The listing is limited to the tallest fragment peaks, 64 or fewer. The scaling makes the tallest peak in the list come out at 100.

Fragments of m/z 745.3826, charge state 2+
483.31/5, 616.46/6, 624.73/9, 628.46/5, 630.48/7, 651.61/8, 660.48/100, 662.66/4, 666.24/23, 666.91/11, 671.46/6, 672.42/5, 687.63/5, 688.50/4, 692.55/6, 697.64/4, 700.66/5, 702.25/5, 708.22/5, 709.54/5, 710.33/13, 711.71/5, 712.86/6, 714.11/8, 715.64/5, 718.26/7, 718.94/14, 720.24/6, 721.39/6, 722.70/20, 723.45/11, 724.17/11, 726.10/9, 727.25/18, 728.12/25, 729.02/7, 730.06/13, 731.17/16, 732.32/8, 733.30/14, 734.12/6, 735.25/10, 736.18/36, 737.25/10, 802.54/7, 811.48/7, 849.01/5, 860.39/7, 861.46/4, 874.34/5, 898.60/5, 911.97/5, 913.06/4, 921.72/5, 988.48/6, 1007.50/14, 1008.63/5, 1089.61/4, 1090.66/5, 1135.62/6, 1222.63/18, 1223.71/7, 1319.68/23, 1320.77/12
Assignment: (+57.02)-IPSGAFEDLENLK (fairly confident, 85%)
Elemental formula: C66H104N16O23; Theoretical neutral mass: 1488.7460 Da; Mass error: +3.1 ppm; Cleavages seen: 7 of 12; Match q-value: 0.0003; Protein match: Peroxidasin (Pxdn, A0A0G2JWB6); Position in protein: 98-110; Organism: Rattus norvegicus; Order not shown by the fragments: G4-A5, L9-K13
Labelled peaks:
483.31/5 b5, 616.46/6 y5, 624.73/9 unassigned, 628.46/5 unassigned, 630.48/7 b6, 651.61/8 unassigned, 660.48/100 y12(2+), 662.66/4 unassigned, 666.24/23 unassigned, 666.91/11 unassigned, 671.46/6 unassigned, 672.42/5 unassigned, 687.63/5 unassigned, 688.50/4 unassigned, 692.55/6 unassigned, 697.64/4 unassigned, 700.66/5 unassigned, 702.25/5 unassigned, 708.22/5 unassigned, 709.54/5 unassigned, 710.33/13 unassigned, 711.71/5 unassigned, 712.86/6 unassigned, 714.11/8 unassigned, 715.64/5 unassigned, 718.26/7 unassigned, 718.94/14 unassigned, 720.24/6 unassigned, 721.39/6 unassigned, 722.70/20 unassigned, 723.45/11 unassigned, 724.17/11 unassigned, 726.10/9 unassigned, 727.25/18 unassigned, 728.12/25 unassigned, 729.02/7 unassigned, 730.06/13 unassigned, 731.17/16 y6, 732.32/8 y6+i, 733.30/14 unassigned, 734.12/6 unassigned, 735.25/10 unassigned, 736.18/36 precursor-H2O(2+), 737.25/10 unassigned, 802.54/7 unassigned, 811.48/7 unassigned, 849.01/5 unassigned, 860.39/7 y7, 861.46/4 y7+i, 874.34/5 b8, 898.60/5 unassigned, 911.97/5 unassigned, 913.06/4 unassigned, 921.72/5 unassigned, 988.48/6 unassigned, 1007.50/14 y8, 1008.63/5 y8+i, 1089.61/4 unassigned, 1090.66/5 unassigned, 1135.62/6 y10, 1222.63/18 y11, 1223.71/7 y11+i, 1319.68/23 y12, 1320.77/12 y12+i

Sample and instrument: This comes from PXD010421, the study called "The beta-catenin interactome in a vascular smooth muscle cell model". Source organism: Rattus norvegicus. Sample conditions: strain: A10 (ATCC CRL-1476); material: aortic vascular smooth muscle cells; medium: high glucose DMEM with 10% fetal bovine serum; treatment: anti-beta-catenin antibody pull-down; extract: immunoprecipitate eluate. Enzyme used for proteolysis: trypsin. Spectra were recorded on LTQ Orbitrap Elite using CID fragmentation. Fragment m/z values are accurate only to about 0.5.